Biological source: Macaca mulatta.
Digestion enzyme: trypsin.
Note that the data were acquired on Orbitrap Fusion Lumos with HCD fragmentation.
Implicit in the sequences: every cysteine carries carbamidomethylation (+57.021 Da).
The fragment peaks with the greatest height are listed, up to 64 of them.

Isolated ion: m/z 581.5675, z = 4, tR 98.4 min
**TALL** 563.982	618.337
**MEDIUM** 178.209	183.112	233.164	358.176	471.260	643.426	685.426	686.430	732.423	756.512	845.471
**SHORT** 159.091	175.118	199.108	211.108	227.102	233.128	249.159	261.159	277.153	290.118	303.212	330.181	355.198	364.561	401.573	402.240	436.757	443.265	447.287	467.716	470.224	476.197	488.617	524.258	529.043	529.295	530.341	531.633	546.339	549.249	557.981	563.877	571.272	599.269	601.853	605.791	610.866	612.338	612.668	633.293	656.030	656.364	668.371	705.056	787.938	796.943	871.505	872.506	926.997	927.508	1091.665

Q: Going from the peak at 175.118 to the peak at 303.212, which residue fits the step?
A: The peaks are 128.094 apart, matching lysine (K) with residue mass 128.095.

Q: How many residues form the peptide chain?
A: A total of 19 residues.

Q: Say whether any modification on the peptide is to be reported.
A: Yes, the peptide carries cyclisation to pyroglutamate on the N-terminus.

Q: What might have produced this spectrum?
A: [Gln->pyro-Glu]-QVFLYPEKDEPTHILNIKR
Confidence: 0.99

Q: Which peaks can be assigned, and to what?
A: 175.118 y1 | 183.112 a2 | 199.108 PT internal | 211.108 b2 | 227.102 PE internal | 233.164 FL-CO internal | 249.159 LY-CO internal | 261.159 FL internal | 277.153 LY internal | 303.212 y2 | 330.181 a3 | 355.198 PEK internal | 358.176 b3 | 364.561 y9+++ | 443.265 a4 | 447.287 y7++ | 470.224 PEKD internal | 471.260 b4 | 488.617 y12+++ | 529.043 y17++++ | 529.295 y17++++ isotope | 530.341 y4 | 531.633 y13+++ | 546.339 y9++ | 563.982 y14+++ | 599.269 PEKDE internal | 601.853 y10-H2O++ | 610.866 y10++ | 618.337 y15+++ | 643.426 y5 | 656.030 y16+++ | 656.364 y16+++ isotope | 668.371 y11++ | 705.056 y17+++ | 732.423 y12++ | 756.512 y6 | 787.938 y13-H2O++ | 796.943 y13++ | 845.471 y14++ | 926.997 y15++ | 927.508 y15++ isotope | 1091.665 y9